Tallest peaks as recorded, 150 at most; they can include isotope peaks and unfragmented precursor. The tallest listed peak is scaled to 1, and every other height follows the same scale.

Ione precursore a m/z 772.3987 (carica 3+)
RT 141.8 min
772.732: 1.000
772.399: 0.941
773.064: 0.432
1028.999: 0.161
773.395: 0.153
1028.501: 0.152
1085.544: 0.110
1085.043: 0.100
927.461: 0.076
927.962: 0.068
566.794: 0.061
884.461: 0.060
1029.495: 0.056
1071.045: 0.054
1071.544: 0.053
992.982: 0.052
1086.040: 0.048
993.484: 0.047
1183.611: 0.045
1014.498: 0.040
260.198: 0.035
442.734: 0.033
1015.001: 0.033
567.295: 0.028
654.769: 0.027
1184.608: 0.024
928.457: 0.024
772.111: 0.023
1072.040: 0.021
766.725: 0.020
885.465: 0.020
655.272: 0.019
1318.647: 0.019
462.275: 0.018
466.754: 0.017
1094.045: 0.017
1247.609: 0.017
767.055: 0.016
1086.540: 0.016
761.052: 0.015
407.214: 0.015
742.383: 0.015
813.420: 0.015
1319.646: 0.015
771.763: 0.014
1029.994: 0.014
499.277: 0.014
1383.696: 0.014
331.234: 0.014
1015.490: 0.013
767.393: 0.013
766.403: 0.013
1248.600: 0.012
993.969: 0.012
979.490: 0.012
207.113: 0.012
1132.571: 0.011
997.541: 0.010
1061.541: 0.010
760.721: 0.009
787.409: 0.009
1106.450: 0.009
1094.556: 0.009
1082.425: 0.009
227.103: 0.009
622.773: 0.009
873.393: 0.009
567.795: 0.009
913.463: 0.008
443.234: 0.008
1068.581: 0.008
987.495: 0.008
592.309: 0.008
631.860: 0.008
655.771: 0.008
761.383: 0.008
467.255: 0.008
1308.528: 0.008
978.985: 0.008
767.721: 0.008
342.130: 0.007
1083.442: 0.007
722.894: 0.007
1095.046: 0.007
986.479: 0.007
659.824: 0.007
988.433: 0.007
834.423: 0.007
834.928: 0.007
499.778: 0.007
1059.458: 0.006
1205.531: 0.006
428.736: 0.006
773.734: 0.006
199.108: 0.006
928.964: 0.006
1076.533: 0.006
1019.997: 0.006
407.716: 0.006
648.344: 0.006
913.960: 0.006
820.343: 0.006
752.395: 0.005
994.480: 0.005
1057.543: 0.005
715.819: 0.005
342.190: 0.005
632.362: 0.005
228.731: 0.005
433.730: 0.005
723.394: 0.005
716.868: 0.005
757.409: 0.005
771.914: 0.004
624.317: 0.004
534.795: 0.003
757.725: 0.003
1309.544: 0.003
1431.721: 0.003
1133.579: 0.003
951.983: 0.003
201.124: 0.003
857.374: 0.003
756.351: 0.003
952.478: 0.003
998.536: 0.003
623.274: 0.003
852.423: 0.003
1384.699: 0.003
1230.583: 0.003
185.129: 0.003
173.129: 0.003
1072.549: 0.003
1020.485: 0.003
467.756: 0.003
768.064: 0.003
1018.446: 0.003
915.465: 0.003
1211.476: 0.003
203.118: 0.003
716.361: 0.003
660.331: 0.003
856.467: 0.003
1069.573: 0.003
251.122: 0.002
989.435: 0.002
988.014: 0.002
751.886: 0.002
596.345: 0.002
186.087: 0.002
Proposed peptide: GQRASLEAAIADAEQRGEMAIK
Match probability: 99%
Modified residues: none; Formula: C95H163N31O34S; Monoisotopic mass: 2314.1699 Da; Precursor error: +1.9 ppm; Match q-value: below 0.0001; Neutral mass: 2314.174 Da; Residues the ladder does not order: G1-Q2, S5-E7, Q15-R16, G17-E18
Peak labels: 260.198 = y2, 331.234 = y3, 462.275 = y4, 648.344 = y6, 466.754 = y8^2+, 1061.541 = y9, 1132.571 = y10, 566.794 = y10^2+, 1247.609 = y11, 1318.647 = y12, 659.824 = y12^2+, 1431.721 = y13, 716.361 = y13^2+, 751.886 = y14^2+, 787.409 = y15^2+, 951.983 = y18^2+, 987.495 = y19^2+, 186.087 = b2, 342.190 = b3, 742.383 = b7, 813.420 = b8, 407.214 = b8^2+, 884.461 = b9, 442.734 = b9^2+, 997.541 = b10, 499.277 = b10^2+, 1068.581 = b11, 534.795 = b11^2+, 1183.611 = b12, 592.309 = b12^2+, 1383.696 = b14, 834.423 = b16^2+, 927.461 = b18^2+, 992.982 = b19^2+, 1028.501 = b20^2+, 1085.043 = b21^2+, 915.465 = y8-NH3, 1230.583 = y11-NH3, 978.985 = y19-NH3^2+, 433.730 = b9-H2O^2+, 1019.997 = b20-NH3^2+, 1076.533 = b21-NH3^2+, 856.467 = a9, 766.403 = parent-H2O^3+, 766.725 = parent-NH3^3+, 772.399 = parent^3+, 173.129 = internal SL-CO, 185.129 = internal AI, 201.124 = internal SL, 443.234 = internal QRAS, 407.716 = b8^2+ 13C, 467.255 = y8^2+ 13C, 467.756 = y8^2+ 13C2, 499.778 = b10^2+ 13C, 567.295 = y10^2+ 13C, 567.795 = y10^2+ 13C2, 660.331 = y12^2+ 13C, 767.055 = parent-NH3^3+ 13C, 767.393 = parent-NH3^3+ 13C2, 767.721 = parent-NH3^3+ 13C3, 772.732 = parent^3+ 13C, 773.064 = parent^3+ 13C2, 773.395 = parent^3+ 13C3, 834.928 = b16^2+ 13C, 885.465 = b9 13C, 927.962 = b18^2+ 13C, 928.457 = b18^2+ 13C2, 928.964 = b18^2+ 13C3, 952.478 = y18^2+ 13C, 979.490 = y19-NH3^2+ 13C, 993.484 = b19^2+ 13C, 998.536 = b10 13C, 1028.999 = b20^2+ 13C, 1029.495 = b20^2+ 13C2, 1029.994 = b20^2+ 13C3, 1085.544 = b21^2+ 13C, 1086.040 = b21^2+ 13C2, 1086.540 = b21^2+ 13C3, 1133.579 = y10 13C, 1184.608 = b12 13C, 1319.646 = y12 13C, 1384.699 = b14 13C

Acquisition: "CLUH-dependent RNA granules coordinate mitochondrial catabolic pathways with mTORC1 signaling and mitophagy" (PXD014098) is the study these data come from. The analysed material came from Mus musculus. Recorded for this sample: material: primary hepatocytes; genotype: liver-specific Cluh knockout. Cleavage enzyme: trypsin. Setup: Q Exactive, HCD.